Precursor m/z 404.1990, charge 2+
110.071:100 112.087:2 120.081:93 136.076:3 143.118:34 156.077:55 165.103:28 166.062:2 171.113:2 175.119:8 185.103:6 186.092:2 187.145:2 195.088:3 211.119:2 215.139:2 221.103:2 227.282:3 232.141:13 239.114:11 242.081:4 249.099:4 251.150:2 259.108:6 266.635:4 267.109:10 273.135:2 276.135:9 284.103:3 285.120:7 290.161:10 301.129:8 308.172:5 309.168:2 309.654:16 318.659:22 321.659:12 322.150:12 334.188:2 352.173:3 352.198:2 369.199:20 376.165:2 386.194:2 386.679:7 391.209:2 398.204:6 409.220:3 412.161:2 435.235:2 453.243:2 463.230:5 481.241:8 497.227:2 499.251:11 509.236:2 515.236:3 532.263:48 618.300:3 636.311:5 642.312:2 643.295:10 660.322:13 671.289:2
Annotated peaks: 175.119 -> y1, 232.141 -> y2, 532.263 -> y4, 266.635 -> y4++, 660.322 -> y6, 276.135 -> b3, 515.236 -> y4-NH3, 643.295 -> y6-NH3, 322.150 -> y6-NH3++, 112.087 -> immonium R-NH3, 120.081 -> immonium F
Proposed sequence: FAGNWGR
Posterior probability: 80%
Neutral mass: 806.383 Da

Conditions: Digest: trypsin. Which fragmentation method? HCD.